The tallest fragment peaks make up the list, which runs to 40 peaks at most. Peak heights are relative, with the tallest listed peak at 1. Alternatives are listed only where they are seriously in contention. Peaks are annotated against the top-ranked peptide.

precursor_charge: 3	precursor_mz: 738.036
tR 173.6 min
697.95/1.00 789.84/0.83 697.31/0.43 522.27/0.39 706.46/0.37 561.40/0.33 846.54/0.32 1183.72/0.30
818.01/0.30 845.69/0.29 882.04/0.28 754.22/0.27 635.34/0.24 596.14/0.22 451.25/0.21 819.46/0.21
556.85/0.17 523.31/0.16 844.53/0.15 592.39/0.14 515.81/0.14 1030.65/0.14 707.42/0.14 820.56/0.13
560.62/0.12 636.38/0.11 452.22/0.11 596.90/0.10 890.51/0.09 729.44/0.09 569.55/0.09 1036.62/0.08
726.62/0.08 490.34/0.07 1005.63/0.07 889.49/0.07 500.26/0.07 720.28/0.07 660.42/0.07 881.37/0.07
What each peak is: 451.25 y3 +M[Oxidation]ER, 522.27 y4 +A, 635.34 y5 +L, 706.46 y6 +A, 819.46 y7 +L, 890.51 y8 +A, 726.62 y13++, 889.49 b5, 1036.62 b6 +F, 569.55 b7++ +T, 697.31 b10++ +ANA, 754.22 b11++ +L, 789.84 b12++ +A, 881.37 b14++ +LA, 523.31 y4 isotope, 636.38 y5 isotope, 707.42 y6 isotope, 820.56 y7 isotope
Plausible peptides:
  [TMT6plex]-EEC[Carbamidomethyl]LQFTANALALAM[Oxidation]ER (prob. 0.99)
Modifications: a TMT 6/10/11-plex tag on the N-terminus, carbamidomethylation on C3 and oxidation on M15 | Protein match: Proteasome subunit beta type-6 (PSMB6, P28072) | Residues: 184-200 | Species: Homo sapiens | Order taken from the database: E1-L4, A8-N9, M15-R17

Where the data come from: The biological material was derived from Homo sapiens. Sample details: run type: fraction series; strain: Jurkat; material: cells; health: T-cell acute lymphoblastic leukemia cell line; time: 4 hours; tmt channels: vehicle (DMSO) x3, ALV1 1 µM, ALV2 1 µM; fraction: 15. Protease used: trypsin. Spectra from Orbitrap Fusion Lumos, fragmentation method CID. Fragment masses are of low resolution, good to about 0.5 m/z.